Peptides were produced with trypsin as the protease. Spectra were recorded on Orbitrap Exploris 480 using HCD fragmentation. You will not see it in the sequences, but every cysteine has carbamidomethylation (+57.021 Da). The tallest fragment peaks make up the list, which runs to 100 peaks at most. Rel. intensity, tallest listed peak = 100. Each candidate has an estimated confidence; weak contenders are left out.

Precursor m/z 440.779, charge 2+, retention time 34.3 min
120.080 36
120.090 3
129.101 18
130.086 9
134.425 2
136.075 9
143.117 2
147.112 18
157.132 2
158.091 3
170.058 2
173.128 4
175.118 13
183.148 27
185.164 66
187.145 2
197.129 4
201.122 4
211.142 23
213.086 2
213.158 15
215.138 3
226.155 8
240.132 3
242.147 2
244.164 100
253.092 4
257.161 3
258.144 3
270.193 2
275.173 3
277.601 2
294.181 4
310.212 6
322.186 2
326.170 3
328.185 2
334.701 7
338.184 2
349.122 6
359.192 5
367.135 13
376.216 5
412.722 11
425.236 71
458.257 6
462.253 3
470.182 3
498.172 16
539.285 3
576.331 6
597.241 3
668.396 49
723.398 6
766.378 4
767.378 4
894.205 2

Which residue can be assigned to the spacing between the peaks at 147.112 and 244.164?
The gap is 97.052, which matches proline (P), residue mass 97.053.

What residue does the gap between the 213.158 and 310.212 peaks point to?
The distance between the peaks is 97.054, which fits the residue mass of proline (P), 97.053.

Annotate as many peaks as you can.
147.112 → y1
244.164 → y2
359.192 → y3
458.257 → y4
668.396 → y6
334.701 → y6²⁺
213.158 → b2
310.212 → b3
129.101 → y1-H2O
130.086 → y1-NH3
226.155 → y2-H2O
185.164 → a2
183.148 → internal IP-CO
211.142 → internal IP
213.086 → internal DP
328.185 → internal IVD
425.236 → internal PIVD

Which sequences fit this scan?
VIPIVDPK
Est. probability: 99%

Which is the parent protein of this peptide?
Protein CASC3 (casc-3, G5EDE4), residues 574 to 581.

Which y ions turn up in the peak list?
y1, y2, y3, y4 and y6.

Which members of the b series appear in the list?
b2 and b3.